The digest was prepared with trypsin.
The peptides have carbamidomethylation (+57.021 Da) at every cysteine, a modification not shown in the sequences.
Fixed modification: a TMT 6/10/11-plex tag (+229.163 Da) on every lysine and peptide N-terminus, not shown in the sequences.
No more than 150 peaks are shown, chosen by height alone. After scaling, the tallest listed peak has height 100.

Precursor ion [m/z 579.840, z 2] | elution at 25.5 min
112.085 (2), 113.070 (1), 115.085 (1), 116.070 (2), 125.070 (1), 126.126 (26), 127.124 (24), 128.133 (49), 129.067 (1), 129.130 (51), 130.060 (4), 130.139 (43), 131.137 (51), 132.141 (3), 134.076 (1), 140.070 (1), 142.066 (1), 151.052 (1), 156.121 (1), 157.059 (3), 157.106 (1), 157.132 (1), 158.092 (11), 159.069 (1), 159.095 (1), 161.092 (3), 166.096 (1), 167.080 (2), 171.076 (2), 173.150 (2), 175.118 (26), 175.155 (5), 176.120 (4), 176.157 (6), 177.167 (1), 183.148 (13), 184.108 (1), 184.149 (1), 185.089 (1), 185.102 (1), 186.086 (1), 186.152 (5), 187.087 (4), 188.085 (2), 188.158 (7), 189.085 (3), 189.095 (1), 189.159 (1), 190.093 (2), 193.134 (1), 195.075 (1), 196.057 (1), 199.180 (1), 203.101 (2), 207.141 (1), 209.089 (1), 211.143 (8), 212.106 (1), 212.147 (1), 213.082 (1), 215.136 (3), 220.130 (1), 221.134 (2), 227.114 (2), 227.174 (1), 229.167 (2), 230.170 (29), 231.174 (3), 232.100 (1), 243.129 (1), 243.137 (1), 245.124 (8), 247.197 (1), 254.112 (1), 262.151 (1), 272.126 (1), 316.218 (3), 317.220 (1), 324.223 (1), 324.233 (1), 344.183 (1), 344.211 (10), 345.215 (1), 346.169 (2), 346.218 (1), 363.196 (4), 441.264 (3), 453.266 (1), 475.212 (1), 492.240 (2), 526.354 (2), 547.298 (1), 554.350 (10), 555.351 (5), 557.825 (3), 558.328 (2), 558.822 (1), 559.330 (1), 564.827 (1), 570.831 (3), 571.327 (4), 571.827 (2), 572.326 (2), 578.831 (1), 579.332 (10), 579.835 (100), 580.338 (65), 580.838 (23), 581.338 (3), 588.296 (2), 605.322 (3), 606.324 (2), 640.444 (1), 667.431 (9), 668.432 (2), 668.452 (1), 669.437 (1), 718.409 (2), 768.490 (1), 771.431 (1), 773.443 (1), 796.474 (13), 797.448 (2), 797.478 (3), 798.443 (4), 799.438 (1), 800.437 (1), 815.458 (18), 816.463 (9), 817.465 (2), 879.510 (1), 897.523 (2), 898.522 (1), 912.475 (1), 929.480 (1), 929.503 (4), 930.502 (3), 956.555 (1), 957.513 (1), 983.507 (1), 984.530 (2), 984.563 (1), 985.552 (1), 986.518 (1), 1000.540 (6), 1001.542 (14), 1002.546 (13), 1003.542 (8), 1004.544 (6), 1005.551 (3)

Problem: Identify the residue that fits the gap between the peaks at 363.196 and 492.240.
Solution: The difference is 129.044, which corresponds to glutamate (E), residue mass 129.043.

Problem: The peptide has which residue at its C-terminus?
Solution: R, arginine.

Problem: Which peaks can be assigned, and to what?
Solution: prec^2 at 579.835, prec^2 iso1 at 580.338, reporter ion at 129.130, reporter ion at 131.137, reporter ion at 128.133, reporter ion at 130.139, tag ion at 230.170, y1 at 175.118, reporter ion at 126.126, reporter ion at 127.124, prec^2 iso2 at 580.838, y7 at 815.458, int. PL-CO at 183.148, b5 at 796.474, y1-NH3 at 158.092, b3 at 554.350, b1 at 344.211, y7 iso1 at 816.463, b4 at 667.431, y2-NH3 at 245.124, int. PL at 211.143, b3 iso1 at 555.351, y7-NH3 at 798.443, prec-NH3^2 at 571.327, y3 at 363.196, y1 iso1 at 176.120, prec-H2O^2 at 570.831, y5 at 605.322, b2 at 441.264, b5 iso1 at 797.478, a1 at 316.218, int. TS at 189.085, prec^2 iso3 at 581.338, tag ion iso1 at 231.174, reporter ion iso1 at 132.141, int. TS-CO at 161.092, y3-NH3 at 346.169, y6 at 718.409, y7 iso2 at 817.465, prec-NH3^2 iso1 at 571.827, b6 at 897.523, y4 at 492.240, a3 at 526.354, y5 iso1 at 606.324, y7-H2O at 797.448, int. TS-H2O at 171.076, b4 iso1 at 668.432, y5-NH3 at 588.296, prec-NH3^2 iso2 at 572.326, int. PLLE at 453.266, b7 at 984.563, b4 iso2 at 669.437, a1 iso1 at 317.220, y2 at 262.151, int. PL iso1 at 212.147, b1 iso1 at 345.215, b6 iso1 at 898.522, int. LL at 227.174, int. PL-CO iso1 at 184.149, a7 at 956.555, int. LL-CO at 199.180, y1-NH3 iso1 at 159.095, b6-H2O at 879.510, y4-NH3 at 475.212, int. LET at 344.183

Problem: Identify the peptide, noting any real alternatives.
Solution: NPLLETSR - 99%

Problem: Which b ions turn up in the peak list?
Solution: b1, b2, b3, b4, b5, b6 and b7.